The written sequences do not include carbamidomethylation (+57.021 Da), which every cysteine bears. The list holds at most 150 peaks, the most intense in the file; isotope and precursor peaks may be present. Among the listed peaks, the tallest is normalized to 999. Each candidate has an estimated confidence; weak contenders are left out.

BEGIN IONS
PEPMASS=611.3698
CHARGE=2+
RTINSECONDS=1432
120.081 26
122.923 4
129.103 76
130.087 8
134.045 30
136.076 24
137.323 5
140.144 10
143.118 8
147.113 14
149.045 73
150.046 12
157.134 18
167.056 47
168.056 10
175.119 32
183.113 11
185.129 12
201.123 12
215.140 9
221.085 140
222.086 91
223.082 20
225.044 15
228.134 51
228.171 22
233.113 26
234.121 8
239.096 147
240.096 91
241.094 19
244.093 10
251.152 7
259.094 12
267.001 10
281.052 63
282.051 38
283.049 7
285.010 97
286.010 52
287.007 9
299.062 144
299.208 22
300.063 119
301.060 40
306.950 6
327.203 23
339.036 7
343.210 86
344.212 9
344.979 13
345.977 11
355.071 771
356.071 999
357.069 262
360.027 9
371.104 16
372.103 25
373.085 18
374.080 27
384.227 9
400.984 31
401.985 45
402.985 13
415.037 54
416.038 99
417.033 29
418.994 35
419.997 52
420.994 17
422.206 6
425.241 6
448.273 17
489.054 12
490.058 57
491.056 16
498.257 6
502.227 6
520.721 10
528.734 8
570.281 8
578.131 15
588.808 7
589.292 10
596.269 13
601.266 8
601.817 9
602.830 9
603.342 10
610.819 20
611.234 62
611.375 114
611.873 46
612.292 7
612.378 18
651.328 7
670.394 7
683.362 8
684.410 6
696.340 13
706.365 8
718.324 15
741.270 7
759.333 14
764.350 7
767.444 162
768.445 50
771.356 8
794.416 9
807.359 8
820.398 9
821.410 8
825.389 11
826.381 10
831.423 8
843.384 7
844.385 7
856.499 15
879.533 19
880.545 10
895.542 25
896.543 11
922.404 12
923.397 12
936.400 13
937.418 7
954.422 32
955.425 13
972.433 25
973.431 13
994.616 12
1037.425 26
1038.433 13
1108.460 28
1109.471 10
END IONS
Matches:
1. AGVVKPVLDPAR (confidence 90%)
Calculated mass: 1220.7241 Da; Matched intensity: 13%; Backbone bonds with an ion: 6 of 11; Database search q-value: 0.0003; Order not shown by the fragments: A1-V3, V7-D9, P10-A11
Fragment ions:
y1: 175.119
y3: 343.210
y6: 670.394
y7: 767.444
y7^2: 384.227
y8: 895.542
y8^2: 448.273
y9: 994.616
b3: 228.134
b4: 327.203
b9: 879.533
a4: 299.208
precursor^2: 611.375
y3 M+1: 344.212
precursor^2 M+1: 611.873
precursor^2 M+2: 612.378
y7 M+1: 768.445
y8 M+1: 896.543

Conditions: Proteins were digested with trypsin. Recorded with HCD fragmentation (instrument: LTQ Orbitrap Elite).